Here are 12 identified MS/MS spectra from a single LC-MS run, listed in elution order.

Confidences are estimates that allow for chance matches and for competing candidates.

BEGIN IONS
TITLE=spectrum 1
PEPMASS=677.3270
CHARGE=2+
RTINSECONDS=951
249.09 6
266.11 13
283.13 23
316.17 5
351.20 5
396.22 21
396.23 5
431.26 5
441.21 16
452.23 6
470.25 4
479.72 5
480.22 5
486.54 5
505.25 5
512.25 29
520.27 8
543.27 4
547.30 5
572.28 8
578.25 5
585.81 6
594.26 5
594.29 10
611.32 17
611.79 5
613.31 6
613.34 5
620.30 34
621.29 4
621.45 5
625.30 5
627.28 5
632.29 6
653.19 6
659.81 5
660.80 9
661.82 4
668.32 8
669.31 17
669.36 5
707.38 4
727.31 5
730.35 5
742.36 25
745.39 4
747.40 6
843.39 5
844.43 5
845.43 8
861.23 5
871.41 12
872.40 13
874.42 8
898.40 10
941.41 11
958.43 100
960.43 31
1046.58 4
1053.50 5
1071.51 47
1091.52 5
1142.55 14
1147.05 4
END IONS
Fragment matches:
- y3 +HER, 441.21
- y4 +A, 512.25
- y5 +V, 611.32
- y6 +M, 742.36
- y7 +E, 871.41
- y8 +S, 958.43
- y8 2+, 479.72
- y9 +I, 1071.51
- y10 +A, 1142.55
- y11 2+ +P, 620.30
- b3 +NPA, 283.13
- b4 +I, 396.22
- y8-NH3, 941.41
- y9-H2O, 1053.50
- y11-NH3 2+, 611.79
- b3-NH3, 266.11
- parent-H2O 2+, 668.32
- y8 2+ iso1, 480.22
- y7 iso1, 872.40
Candidates:
* NPAISEMVAHER (confidence 0.99)
Modifications: none; Chemical formula: C56H92N18O19S; Error: -8.3 ppm; Backbone bonds with an ion: 9 of 11

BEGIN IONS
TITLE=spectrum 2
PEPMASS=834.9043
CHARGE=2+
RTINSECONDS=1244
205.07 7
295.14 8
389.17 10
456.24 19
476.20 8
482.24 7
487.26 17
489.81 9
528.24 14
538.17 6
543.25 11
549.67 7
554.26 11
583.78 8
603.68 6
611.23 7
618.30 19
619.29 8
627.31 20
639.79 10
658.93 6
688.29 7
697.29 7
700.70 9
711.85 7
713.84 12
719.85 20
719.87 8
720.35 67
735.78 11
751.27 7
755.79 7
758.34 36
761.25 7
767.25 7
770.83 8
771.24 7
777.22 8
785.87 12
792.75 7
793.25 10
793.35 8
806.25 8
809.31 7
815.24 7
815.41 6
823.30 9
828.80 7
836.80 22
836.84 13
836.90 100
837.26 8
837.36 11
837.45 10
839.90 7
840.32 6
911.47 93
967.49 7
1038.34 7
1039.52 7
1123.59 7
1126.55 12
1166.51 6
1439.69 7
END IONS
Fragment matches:
- y4, 487.26
- y5 +M, 618.30
- y8 +PPV, 911.47
- y8 2+, 456.24
- y9 +Q, 1039.52
- y10 +S, 1126.55
- y13 2+ +PSQ, 719.85
- b5, 543.25
- b7 +SQ, 758.34
- y11-NH3 2+, 619.29
- internal PSQSQ, 528.24
Candidates:
* VMPSQSQPPVMPSQR (confidence 0.90)
Modifications: none; Chemical formula: C70H117N21O22S2; Error: -11.0 ppm; Backbone bonds with an ion: 6 of 14

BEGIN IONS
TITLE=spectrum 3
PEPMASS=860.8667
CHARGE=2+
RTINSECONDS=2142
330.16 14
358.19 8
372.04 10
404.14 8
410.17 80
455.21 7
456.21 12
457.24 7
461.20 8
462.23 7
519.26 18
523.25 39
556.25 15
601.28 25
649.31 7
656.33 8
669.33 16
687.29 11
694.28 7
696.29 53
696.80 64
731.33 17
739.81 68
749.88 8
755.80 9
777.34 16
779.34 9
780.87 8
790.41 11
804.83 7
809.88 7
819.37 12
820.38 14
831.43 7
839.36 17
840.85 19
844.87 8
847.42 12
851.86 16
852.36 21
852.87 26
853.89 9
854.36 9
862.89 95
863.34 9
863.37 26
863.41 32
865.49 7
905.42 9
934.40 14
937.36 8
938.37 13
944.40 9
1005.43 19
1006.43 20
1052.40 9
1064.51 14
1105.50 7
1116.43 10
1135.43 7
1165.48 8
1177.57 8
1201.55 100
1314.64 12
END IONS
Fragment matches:
- y3 +WTR, 462.23
- y4 +G, 519.26
- y6 +EE, 777.34
- y7 +C(+57.02), 937.36
- y8 +D, 1052.40
- y9 +L, 1165.48
- y11 2+ +PE, 696.29
- y12 2+ +S, 739.81
- b3 +IES, 330.16
- b5 +PE, 556.25
- b6 +L, 669.33
- b8 +DC(+57.02), 944.40
- y11-H2O 2+, 687.29
- parent-H2O 2+, 851.86
- parent-NH3 2+, 852.36
- internal PELD, 455.21
- y11 2+ iso1, 696.80
- parent-NH3 2+ iso1, 852.87
Candidates:
* IESPELDC(+57.02)EEGWTR (confidence 0.90)
Modifications: carbamidomethylation on C8; Chemical formula: C72H109N19O28S; Error: -12.9 ppm; Backbone bonds with an ion: 8 of 13

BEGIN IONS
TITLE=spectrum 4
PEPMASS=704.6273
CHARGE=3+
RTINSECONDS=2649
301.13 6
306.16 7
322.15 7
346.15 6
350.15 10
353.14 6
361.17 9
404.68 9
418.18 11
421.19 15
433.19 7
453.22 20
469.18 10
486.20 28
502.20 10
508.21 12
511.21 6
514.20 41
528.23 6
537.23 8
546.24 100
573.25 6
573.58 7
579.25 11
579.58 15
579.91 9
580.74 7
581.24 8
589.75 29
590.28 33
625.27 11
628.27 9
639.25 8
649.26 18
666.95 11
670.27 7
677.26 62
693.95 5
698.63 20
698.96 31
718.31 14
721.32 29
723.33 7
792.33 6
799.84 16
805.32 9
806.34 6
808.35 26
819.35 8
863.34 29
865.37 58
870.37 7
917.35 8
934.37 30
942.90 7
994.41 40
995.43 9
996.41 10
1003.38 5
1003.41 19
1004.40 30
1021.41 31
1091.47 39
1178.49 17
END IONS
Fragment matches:
- y2 +MR, 306.16
- y3 +F, 453.22
- y4 +H, 590.28
- y5 +M, 721.32
- y5 2+, 361.17
- y6 +S, 808.35
- y6 2+, 404.68
- y7 +G, 865.37
- y7 2+, 433.19
- y8 +E, 994.41
- y9 +P, 1091.47
- y9 2+, 546.24
- y10 +S, 1178.49
- y10 2+, 589.75
- y11 2+ +A, 625.27
- y12 2+ +W, 718.31
- y13 2+ +Y, 799.84
- y14 3+ +H, 579.25
- y15 3+ +F, 628.27
- b4, 514.20
- b5 +Y, 677.26
- b6 +W, 863.34
- b7 +A, 934.37
- b8 +S, 1021.41
- b8 2+, 511.21
- y4-NH3, 573.25
- y9-H2O 2+, 537.23
- y10-H2O 2+, 580.74
- y10-NH3 2+, 581.24
- b7-NH3, 917.35
- b8-H2O, 1003.41
- b8-H2O 2+, 502.20
- a4, 486.20
- a5, 649.26
- parent-H2O 3+, 698.63
- parent-NH3 3+, 698.96
- internal YW-CO, 322.15
- internal YW, 350.15
- internal YWA, 421.19
- internal YWAS, 508.21
- internal PEGSMH, 639.25
- y14 3+ iso1, 579.58
Candidates:
* DNFHYWASPEGSMHFMR (confidence 0.99)
Modifications: none; Chemical formula: C95H126N26O26S2; Error: -8.4 ppm; Backbone bonds with an ion: 14 of 16

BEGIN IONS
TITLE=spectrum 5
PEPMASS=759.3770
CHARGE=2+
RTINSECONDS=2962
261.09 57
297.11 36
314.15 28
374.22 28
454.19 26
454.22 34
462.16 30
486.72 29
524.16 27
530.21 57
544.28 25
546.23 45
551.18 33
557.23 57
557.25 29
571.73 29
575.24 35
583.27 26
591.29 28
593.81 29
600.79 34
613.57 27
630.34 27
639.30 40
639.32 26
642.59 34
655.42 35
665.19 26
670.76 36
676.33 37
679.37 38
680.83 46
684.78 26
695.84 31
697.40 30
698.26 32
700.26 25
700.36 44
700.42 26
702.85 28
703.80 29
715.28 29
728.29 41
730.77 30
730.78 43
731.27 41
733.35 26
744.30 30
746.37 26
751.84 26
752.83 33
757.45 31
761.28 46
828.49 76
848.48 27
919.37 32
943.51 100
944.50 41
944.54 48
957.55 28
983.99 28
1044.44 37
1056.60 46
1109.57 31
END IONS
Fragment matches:
- y6, 700.42
- y7 +G, 757.45
- y8 +A, 828.49
- y9 +D, 943.51
- y10 +L, 1056.60
- b2 +ME, 261.09
- b4 +NS, 462.16
- b5 +L, 575.24
- b5-H2O, 557.23
- b10-H2O, 1044.44
Candidates:
* MENSLDAGPFLVPK (confidence 0.90)
Modifications: none; Chemical formula: C68H108N16O21S; Error: -13.2 ppm; Backbone bonds with an ion: 6 of 13

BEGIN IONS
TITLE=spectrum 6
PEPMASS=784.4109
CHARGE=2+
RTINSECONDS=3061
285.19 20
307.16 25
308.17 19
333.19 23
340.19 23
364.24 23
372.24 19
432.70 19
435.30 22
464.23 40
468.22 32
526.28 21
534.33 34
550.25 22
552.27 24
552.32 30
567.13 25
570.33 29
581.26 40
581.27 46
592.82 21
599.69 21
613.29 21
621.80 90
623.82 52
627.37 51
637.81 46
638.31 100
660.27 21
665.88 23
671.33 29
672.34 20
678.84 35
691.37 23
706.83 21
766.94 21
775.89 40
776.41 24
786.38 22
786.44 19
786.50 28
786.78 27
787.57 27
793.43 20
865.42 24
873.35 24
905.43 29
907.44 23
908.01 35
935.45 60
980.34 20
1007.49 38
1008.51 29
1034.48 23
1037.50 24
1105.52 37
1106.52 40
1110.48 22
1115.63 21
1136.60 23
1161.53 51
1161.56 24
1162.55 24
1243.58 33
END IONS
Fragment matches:
- y2 +WK, 333.19
- y3 +M, 464.23
- y6 +LAQ, 776.41
- y7 +E, 905.43
- y8 +E, 1034.48
- y9 +A, 1105.52
- y10 2+ +H, 621.80
- y11 2+ +V, 671.33
- b5, 534.33
- y10-NH3 2+, 613.29
- parent-NH3 2+, 775.89
- y9 iso1, 1106.52
Candidates:
* LIVHAEELAQMWK (confidence 0.99)
Modifications: none; Chemical formula: C72H114N18O19S; Error: -9.9 ppm; Backbone bonds with an ion: 8 of 12

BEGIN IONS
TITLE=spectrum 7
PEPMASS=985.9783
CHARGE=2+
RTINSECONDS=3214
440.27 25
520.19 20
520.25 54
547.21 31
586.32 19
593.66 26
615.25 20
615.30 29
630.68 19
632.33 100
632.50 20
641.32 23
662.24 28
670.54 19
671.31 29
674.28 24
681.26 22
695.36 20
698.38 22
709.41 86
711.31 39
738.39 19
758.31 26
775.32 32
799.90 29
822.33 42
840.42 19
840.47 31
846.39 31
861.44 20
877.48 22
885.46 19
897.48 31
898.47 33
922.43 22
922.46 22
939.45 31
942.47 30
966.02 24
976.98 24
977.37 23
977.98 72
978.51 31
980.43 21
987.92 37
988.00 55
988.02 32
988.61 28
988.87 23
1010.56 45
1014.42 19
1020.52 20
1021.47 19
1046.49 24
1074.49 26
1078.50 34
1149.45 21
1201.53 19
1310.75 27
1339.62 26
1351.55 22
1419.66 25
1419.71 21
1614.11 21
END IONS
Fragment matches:
- y7, 709.41
- y8 +M, 840.47
- y9 +G, 897.48
- y10 +L, 1010.56
- b4, 547.21
- b5 +D, 662.24
- b6 +I, 775.32
- b8 +WL, 1074.49
- b6-NH3, 758.31
- b11-H2O 2+, 671.31
- a8, 1046.49
- parent-H2O 2+, 976.98
Candidates:
* EKC(+57.02)EDIWLGMPSPIPAK (confidence 0.90)
Modifications: carbamidomethylation on C3; Chemical formula: C88H139N21O26S2; Error: -11.2 ppm; Backbone bonds with an ion: 7 of 16

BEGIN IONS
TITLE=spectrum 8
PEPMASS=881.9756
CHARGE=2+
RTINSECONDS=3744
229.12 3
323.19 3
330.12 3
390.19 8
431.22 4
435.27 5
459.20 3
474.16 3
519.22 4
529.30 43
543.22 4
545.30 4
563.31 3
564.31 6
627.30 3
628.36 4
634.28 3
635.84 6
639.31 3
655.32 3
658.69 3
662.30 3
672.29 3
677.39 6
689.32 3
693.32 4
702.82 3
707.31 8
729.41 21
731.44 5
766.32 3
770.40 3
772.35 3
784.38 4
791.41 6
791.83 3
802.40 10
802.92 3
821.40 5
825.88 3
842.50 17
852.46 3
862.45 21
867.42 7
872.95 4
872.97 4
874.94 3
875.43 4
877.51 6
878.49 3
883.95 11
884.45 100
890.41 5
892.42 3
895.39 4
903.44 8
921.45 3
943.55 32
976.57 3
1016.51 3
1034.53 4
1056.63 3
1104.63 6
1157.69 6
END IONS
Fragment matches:
- y5, 529.30
- y6 +V, 628.36
- y7 +T, 729.41
- y8 +I, 842.50
- y9 +T, 943.55
- y10 +L, 1056.63
- y11 +T, 1157.69
- b3 +FLE, 390.19
- b6 +DTT, 707.31
- b8 +LT, 921.45
- b9 +I, 1034.53
- b6-H2O, 689.32
- b7-H2O, 802.40
- b8-H2O, 903.44
- b9-H2O, 1016.51
- parent-H2O 2+, 872.97
- internal LEDT, 459.20
Candidates:
* FLEDTTLTITVPAVSR (confidence 0.90)
Modifications: none; Chemical formula: C79H131N19O26; Error: -8.3 ppm; Backbone bonds with an ion: 8 of 15

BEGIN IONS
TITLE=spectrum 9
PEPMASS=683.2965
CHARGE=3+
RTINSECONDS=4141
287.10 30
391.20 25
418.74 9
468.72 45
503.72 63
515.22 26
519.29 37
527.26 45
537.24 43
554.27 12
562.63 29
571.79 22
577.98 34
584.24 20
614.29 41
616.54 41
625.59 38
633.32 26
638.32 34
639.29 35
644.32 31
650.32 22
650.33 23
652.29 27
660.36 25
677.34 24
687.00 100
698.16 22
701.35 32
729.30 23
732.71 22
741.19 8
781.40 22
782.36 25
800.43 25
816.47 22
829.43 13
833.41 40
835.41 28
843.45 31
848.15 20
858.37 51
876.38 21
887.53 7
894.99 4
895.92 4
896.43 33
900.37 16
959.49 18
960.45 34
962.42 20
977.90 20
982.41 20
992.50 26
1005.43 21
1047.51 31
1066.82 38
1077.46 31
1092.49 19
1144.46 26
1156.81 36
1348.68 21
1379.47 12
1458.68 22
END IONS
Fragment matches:
- y4, 519.29
- y5 +M, 650.33
- y6 2+ +M, 391.20
- y14 2+, 900.37
- b4, 515.22
- b5 +V, 614.29
- b7 +DF, 876.38
- b8 +E, 1005.43
- b7-H2O, 858.37
Candidates:
* FTHEVDFEDFMMPFQK (confidence 0.90)
Modifications: none; Chemical formula: C95H130N20O27S2; Error: -8.7 ppm; Backbone bonds with an ion: 8 of 15

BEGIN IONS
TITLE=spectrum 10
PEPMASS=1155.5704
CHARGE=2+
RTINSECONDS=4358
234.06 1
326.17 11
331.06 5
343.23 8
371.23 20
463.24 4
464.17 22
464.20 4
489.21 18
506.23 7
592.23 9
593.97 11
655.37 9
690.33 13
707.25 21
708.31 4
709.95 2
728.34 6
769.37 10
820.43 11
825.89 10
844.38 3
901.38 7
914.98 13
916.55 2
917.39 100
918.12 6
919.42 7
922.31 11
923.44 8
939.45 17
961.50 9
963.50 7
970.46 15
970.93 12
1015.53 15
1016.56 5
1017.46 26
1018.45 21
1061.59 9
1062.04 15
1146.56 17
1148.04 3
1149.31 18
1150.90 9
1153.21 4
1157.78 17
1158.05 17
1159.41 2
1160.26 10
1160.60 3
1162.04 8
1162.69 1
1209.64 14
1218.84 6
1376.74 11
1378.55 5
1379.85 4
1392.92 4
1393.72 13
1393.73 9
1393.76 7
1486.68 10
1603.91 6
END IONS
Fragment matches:
- y4, 464.17
- y5 +Q, 592.23
- y6 +D, 707.25
- y8 +PI, 917.39
- y17 2+, 970.46
- b4, 371.23
- b9, 961.50
- b13, 1393.76
- b15 +PI, 1603.91
- b13-NH3, 1376.74
- b17-H2O 2+, 914.98
- parent-H2O 2+, 1146.56
Candidates:
* SLGLPENHIVFSVPIDQC(+57.02)IDG (confidence 0.90)
Modifications: carbamidomethylation on C18; Chemical formula: C102H160N26O33S; Error: -4.3 ppm; Backbone bonds with an ion: 6 of 20

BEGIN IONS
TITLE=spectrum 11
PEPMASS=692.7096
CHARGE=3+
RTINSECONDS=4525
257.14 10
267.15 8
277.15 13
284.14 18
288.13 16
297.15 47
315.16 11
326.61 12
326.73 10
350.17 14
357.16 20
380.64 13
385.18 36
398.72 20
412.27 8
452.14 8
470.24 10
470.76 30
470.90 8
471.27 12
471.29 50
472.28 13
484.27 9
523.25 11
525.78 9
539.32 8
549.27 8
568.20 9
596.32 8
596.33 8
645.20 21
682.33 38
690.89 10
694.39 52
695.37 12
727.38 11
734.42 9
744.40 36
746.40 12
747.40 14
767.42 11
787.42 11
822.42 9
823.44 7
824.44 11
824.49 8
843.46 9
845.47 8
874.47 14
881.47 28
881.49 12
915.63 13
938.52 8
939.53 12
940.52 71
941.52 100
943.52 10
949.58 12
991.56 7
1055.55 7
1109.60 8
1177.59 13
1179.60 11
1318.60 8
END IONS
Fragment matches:
- y4, 471.29
- y6 +C(+57.02)L, 744.40
- y7 +V, 843.46
- y8 +P, 940.52
- y8 2+, 470.76
- y15 2+, 881.49
- b3 +NSI, 315.16
- y6-NH3, 727.38
- y14-NH3 2+, 824.44
- b3-H2O, 297.15
- internal PWT, 385.18
- internal PWTPLV, 694.39
Candidates:
* NSIPWTPLVQPVC(+57.02)LPNIK (confidence 0.90)
Modifications: carbamidomethylation on C13; Chemical formula: C96H154N24O25S; Error: -8.1 ppm; Backbone bonds with an ion: 5 of 17

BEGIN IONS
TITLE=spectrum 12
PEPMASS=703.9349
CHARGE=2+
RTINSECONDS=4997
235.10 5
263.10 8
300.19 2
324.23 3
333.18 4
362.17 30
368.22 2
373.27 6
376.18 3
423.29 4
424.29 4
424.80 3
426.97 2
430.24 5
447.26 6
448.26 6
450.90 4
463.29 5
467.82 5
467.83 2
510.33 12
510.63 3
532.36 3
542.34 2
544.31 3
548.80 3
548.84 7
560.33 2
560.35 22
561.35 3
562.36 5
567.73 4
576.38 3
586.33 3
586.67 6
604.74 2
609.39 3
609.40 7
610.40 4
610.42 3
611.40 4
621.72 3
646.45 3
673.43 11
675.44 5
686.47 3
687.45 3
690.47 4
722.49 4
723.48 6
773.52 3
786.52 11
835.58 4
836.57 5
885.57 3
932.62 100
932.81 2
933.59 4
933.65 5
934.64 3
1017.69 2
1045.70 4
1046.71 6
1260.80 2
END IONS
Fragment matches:
- y3 +LLK, 373.27
- y4 +H, 510.33
- y5 +V, 609.40
- y6 +L, 722.49
- y7 +I, 835.58
- y8 +P, 932.62
- y9 +I, 1045.70
- b2 +FD, 263.10
- b3 +V, 362.17
- a2, 235.10
- internal VIPI, 423.29
- internal PILVH, 560.35
- internal PILVHL, 673.43
Candidates:
* FDVIPILVHLLK (confidence 0.99)
Modifications: none; Chemical formula: C70H115N15O15; Error: -10.3 ppm; Backbone bonds with an ion: 8 of 11

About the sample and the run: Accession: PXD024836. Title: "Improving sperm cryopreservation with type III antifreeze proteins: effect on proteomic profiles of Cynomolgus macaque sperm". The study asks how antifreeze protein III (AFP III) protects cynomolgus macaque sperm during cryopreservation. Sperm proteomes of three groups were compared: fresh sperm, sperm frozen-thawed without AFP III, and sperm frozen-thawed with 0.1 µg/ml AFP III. The enzyme used for digestion was trypsin. The spectra were recorded on timsTOF Pro.